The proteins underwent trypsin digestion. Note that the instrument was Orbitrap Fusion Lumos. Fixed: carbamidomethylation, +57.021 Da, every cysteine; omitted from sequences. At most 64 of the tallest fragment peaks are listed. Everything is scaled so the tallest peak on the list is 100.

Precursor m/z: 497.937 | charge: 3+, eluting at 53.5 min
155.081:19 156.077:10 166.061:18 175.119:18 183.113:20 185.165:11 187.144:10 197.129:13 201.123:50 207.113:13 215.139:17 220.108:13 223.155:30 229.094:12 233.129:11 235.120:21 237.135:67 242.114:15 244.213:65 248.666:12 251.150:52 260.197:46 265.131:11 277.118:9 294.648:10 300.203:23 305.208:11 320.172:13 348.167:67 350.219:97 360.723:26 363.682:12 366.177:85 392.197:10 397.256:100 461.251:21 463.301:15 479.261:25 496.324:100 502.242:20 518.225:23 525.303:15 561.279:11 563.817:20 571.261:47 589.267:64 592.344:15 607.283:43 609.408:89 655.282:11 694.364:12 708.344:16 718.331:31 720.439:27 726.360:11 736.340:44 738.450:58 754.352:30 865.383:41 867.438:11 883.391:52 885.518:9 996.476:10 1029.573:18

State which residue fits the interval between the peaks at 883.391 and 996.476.
The observed gap, 113.085, agrees with the residue mass of leucine or isoleucine (L/I), 113.084.

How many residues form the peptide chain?
13 residues long.

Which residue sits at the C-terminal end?
Lysine, written K.

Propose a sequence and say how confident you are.
EVHPGSFEIVHIK [firm]

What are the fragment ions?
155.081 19 int. PG
156.077 10 ?
166.061 18 ?
175.119 18 ?
183.113 20 ?
185.165 11 ?
187.144 10 ?
197.129 13 ?
201.123 50 a2
207.113 13 ?
215.139 17 ?
220.108 13 ?
223.155 30 int. HI-CO
229.094 12 ?
233.129 11 ?
235.120 21 int. HP
237.135 67 int. VH
242.114 15 int. PGS
244.213 65 ?
248.666 12 y4^2
251.150 52 int. HI
260.197 46 y2
265.131 11 ?
277.118 9 int. FE
294.648 10 ?
300.203 23 ?
305.208 11 y5^2
320.172 13 ?
348.167 67 b3-H2O
350.219 97 int. IVH
360.723 26 y6-H2O^2
363.682 12 ?
366.177 85 b3
392.197 10 ?
397.256 100 y3
461.251 21 ?
463.301 15 int. IVHI
479.261 25 int. EIVH
496.324 100 y4
502.242 20 b5-H2O
518.225 23 int. PGSFE
525.303 15 ?
561.279 11 ?
563.817 20 y10^2
571.261 47 ?
589.267 64 b6-H2O
592.344 15 ?
607.283 43 b6
609.408 89 y5
655.282 11 ?
694.364 12 ?
708.344 16 ?
718.331 31 ?
720.439 27 y6-H2O
726.360 11 a7
736.340 44 b7-H2O
738.450 58 y6
754.352 30 b7
865.383 41 b8-H2O
867.438 11 ?
883.391 52 b8
885.518 9 y7
996.476 10 b9
1029.573 18 y9